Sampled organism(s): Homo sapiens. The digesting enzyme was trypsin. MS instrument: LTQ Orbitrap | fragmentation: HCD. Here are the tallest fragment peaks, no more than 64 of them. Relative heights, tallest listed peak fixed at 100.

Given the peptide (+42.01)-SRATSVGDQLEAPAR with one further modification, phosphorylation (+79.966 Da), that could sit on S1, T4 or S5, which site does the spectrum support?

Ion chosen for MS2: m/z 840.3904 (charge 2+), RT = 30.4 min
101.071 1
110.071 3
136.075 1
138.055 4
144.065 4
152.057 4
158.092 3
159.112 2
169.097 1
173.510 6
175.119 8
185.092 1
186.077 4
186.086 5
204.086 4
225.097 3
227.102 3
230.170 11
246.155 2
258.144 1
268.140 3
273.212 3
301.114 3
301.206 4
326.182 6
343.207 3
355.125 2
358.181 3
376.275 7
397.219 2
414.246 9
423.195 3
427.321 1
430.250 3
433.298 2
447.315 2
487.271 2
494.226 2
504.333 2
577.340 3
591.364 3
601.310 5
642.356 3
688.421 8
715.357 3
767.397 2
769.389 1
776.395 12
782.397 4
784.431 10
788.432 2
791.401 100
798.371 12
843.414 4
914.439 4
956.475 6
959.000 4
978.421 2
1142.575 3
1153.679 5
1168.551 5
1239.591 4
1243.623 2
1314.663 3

Result: site S1, (+42.01)-S(+79.97)RATSVGDQLEAPAR. A fit to y12+ at 1243.623 and y13+ at 1314.663 is obtained with S1 and not with T4. y11+ at 1142.575, y12+ at 1243.623 and y13+ at 1314.663 can be explained by S1 but not by S5.

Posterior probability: 0.99
Assignments: 791.401 = prec-H3PO4++, 798.371 = b8-H3PO4+, 784.431 = y7+, 414.246 = y4+, 175.119 = y1+, 326.182 = y3-NH3+, 956.475 = y9+, 1168.551 = b11-H3PO4+, 1239.591 = b12-H3PO4+, 1142.575 = y11+, 158.092 = y1-NH3+, 1314.663 = y13+, 343.207 = y3+, 301.114 = int GDQ, 268.140 = b2-H3PO4+, 1243.623 = y12+, 246.155 = y2+, 767.397 = y7-NH3+, 397.219 = y4-NH3+, 101.071 = immonium Q, 169.097 = int AP